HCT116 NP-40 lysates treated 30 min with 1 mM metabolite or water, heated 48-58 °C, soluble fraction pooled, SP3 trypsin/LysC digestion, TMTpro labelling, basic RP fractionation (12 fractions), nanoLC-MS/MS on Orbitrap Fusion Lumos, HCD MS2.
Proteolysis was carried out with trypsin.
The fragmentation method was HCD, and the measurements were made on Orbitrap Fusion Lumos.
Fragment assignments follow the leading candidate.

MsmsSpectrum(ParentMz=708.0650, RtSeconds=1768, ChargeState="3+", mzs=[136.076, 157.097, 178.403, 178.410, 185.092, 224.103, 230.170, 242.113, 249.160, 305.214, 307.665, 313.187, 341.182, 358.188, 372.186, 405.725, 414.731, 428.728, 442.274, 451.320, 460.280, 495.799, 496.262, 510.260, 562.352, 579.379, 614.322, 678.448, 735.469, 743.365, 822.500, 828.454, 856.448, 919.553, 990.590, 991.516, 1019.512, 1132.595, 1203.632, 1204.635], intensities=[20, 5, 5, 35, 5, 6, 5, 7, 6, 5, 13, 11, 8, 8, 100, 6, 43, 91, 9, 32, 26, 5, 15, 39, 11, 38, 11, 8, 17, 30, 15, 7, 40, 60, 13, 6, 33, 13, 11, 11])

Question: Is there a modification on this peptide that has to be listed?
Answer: Yes, report a TMTpro tag on the N-terminus and a TMTpro tag on K14.

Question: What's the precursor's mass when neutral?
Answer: 2121.173 Da. Working: subtract the proton mass 1.00728 from the m/z, then multiply by 3.

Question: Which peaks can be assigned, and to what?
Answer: 136.076 [Imm-Y], 157.097 [internal GV], 185.092 [internal PS], 224.103 [internal PSG-H2O], 242.113 [internal PSG], 305.214 [whole tag], 307.665 [b3^2], 341.182 [internal PSGV], 372.186 [b4^2], 428.728 [b5^2], 442.274 [b1], 451.320 [y1], 460.280 [y6^2], 495.799 [y7^2], 510.260 [b6^2], 562.352 [y2-NH3], 579.379 [y2], 614.322 [b3], 678.448 [y3], 735.469 [y4], 743.365 [b4], 822.500 [y5], 828.454 [a5], 856.448 [b5], 919.553 [y6], 990.590 [y7], 991.516 [a6], 1019.512 [b6], 1132.595 [b7], 1203.632 [b8], 1204.635 [b8+i]

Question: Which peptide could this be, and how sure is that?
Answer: [TMTpro]-HGDEIYIAPSGVQK[TMTpro] (very high)

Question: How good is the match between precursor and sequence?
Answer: Compared with the calculated m/z (708.0645), the error amounts to +0.8 ppm.

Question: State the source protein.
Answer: Methylthioribulose-1-phosphate dehydratase (APIP, Q96GX9), residues 52 to 65.